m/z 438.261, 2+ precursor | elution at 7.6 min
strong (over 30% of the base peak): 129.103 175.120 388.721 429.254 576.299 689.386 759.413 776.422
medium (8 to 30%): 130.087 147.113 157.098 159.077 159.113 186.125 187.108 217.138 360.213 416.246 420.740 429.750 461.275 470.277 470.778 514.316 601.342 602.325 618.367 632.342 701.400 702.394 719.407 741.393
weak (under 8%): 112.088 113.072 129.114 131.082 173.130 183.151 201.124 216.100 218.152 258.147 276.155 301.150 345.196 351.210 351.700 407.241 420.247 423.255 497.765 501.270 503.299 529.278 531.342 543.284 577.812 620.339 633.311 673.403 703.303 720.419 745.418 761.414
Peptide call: VGTSSLRR
Certainty: likely
Not ruled out: VGTSSIRR (long shot)
The sequence fits with Ile and with Leu.
Precursor neutral mass: 874.507 Da
Ions assigned for the first candidate:
- 175.120: y1
- 531.342: y4
- 618.367: y5
- 719.407: y6
- 360.213: y6²⁺
- 776.422: y7
- 388.721: y7²⁺
- 157.098: b2
- 258.147: b3
- 701.400: b7
- 514.316: y4-NH3
- 601.342: y5-NH3
- 702.394: y6-NH3
- 351.210: y6-H2O²⁺
- 351.700: y6-NH3²⁺
- 759.413: y7-NH3
- 129.103: a2
- 673.403: a7
- 429.254: prec-H2O²⁺
- 429.750: prec-NH3²⁺
- 131.082: GT-CO internal
- 159.077: GT internal
- 173.130: SL-CO internal
- 201.124: SL internal
- 112.088: R-NH3 immonium
- 129.114: R immonium

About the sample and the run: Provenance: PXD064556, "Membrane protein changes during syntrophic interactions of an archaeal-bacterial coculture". Species listed for the study: Nitratidesulfovibrio vulgaris str. Hildenborough and Methanococcus maripaludis S2. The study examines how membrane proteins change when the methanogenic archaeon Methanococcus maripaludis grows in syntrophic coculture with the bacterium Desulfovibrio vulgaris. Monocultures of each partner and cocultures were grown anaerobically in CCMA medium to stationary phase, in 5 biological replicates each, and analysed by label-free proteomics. Cleaved with trypsin. Mass spectrometer: Orbitrap Exploris 480. Fragmentation method: HCD.